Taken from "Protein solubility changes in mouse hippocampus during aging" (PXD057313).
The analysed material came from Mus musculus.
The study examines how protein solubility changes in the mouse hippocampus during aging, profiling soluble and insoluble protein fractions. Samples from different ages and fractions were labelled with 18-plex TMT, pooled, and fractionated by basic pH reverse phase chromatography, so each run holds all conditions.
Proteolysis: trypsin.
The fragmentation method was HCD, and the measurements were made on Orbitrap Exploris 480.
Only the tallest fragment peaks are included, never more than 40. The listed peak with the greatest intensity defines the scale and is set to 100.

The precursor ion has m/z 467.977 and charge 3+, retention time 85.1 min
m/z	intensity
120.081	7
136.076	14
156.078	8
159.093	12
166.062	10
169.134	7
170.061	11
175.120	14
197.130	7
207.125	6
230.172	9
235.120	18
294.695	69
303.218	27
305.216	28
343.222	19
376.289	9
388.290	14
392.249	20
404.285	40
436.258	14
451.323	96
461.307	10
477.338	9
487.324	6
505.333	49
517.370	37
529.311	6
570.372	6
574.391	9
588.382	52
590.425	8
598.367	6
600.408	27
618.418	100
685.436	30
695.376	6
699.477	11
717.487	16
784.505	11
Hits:
1. [+304.2071]-VITVPHK[+304.2071]: 0.99
Molecular formula: C53[13C]14H114N12[15N]4O15 | Calculated mass: 1400.9001 Da | Bond coverage: 6 of 6 | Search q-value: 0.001 | Species: Mus musculus | Neutral mass: 1400.909 Da
Annotated peaks:
169.134  internal-VP-CO
197.130  internal-VP
207.125  internal-PH-CO
235.120  internal-PH
294.695  y2 2+
305.216  intact tag
343.222  y3 2+
376.289  a1
404.285  b1
451.323  y1
517.370  b2
570.372  y2-H2O
588.382  y2
590.425  a3
600.408  b3-H2O
618.418  b3
685.436  y3
699.477  b4-H2O
717.487  b4
784.505  y4